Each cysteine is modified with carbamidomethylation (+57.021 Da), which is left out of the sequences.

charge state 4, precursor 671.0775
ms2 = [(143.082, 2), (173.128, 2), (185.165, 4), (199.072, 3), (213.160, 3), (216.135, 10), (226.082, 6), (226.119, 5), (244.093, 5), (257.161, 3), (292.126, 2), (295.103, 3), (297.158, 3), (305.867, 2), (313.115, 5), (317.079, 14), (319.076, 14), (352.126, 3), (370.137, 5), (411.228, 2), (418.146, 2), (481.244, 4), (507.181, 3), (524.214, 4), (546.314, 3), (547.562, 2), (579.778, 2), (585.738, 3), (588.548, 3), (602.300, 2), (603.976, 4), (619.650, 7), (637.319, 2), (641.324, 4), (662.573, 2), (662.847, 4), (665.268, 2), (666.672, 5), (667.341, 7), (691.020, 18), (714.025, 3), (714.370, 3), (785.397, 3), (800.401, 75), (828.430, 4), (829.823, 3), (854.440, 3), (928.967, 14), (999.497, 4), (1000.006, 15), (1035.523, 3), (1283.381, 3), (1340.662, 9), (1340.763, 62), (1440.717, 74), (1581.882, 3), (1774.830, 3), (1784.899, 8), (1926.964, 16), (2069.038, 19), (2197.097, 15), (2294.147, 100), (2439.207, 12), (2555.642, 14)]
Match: ENSGPGAAAAAESKPAAGESKPTGGQQGR
Certainty: 0.90
Close rivals: none close
Formula: C108H177N37O43
Theoretical neutral mass: 2680.2801 Da
Error: +0.3 ppm
Explained intensity: 58%
From protein: RNA polymerase II-associated protein 3 (Rpap3, Q9D706)
Location: 253-281
Measured neutral mass: 2680.281 Da
Order not shown by the fragments: E1-N2, S13-K14, P15-K21, P22-T23, G24-R29
Assignments:
602.300,y6
800.401,y8
1440.717,y15
828.430,y17^2+
1784.899,y18
1926.964,y20
999.497,y21^2+
666.672,y21^3+
2069.038,y22
714.025,y23^3+
2197.097,y24
2294.147,y25
588.548,y26^4+
244.093,b2
226.082,b2-H2O
313.115,b3-H2O
370.137,b4-H2O
524.214,b6-H2O
143.082,internal AA
216.135,internal SK
226.119,internal PGA
297.158,internal PGAA

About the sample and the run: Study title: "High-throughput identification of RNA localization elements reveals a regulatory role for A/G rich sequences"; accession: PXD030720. The material is from Mus musculus. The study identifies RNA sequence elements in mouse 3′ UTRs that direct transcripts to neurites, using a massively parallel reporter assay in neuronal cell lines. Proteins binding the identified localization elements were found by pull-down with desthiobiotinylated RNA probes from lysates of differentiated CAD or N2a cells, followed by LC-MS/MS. Recorded for this sample: material: RNA pull-down eluate from differentiated neuronal cell lysate; extract: desthiobiotinylated RNA affinity purification. Protease used: trypsin. Mass spectrometer used: Q Exactive HF. Processing: isotope clusters collapsed and converted to charge 1; other peaks left as measured.